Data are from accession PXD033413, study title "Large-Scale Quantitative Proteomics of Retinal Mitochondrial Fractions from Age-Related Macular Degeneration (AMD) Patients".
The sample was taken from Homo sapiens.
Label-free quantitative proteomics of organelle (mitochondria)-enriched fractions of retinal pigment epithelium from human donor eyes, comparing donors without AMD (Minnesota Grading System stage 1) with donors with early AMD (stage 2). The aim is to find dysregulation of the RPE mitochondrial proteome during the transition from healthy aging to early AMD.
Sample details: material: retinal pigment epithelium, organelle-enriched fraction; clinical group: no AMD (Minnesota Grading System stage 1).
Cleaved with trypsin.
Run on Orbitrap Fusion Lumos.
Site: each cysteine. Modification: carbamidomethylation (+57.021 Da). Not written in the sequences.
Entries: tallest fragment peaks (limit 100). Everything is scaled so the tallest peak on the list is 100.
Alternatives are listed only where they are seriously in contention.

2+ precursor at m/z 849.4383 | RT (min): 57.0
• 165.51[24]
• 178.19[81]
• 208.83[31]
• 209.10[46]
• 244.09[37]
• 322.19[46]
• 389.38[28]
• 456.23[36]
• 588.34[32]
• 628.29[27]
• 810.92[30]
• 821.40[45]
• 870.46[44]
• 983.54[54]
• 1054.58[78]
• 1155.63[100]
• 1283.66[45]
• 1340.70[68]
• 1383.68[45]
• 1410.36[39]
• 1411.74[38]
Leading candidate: ASQAGQTALMLAVSHGR
ID confidence: 90%
Modifications: none | Formula: C70H120N24O23S | Calculated mass: 1696.8679 Da | Precursor mass error: -3.4 ppm | Backbone bonds with an ion: 8 of 16 | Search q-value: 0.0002 | Neutral mass: 1696.862 Da | Order taken from the database: A1-Q3, M10-V13, S14-R17
Ion assignments: y_4 456.23, y_8 870.46, y_9 983.54, y_10 1054.58, y_11 1155.63, y_12 1283.66, y_13 1340.70, y_14 1411.74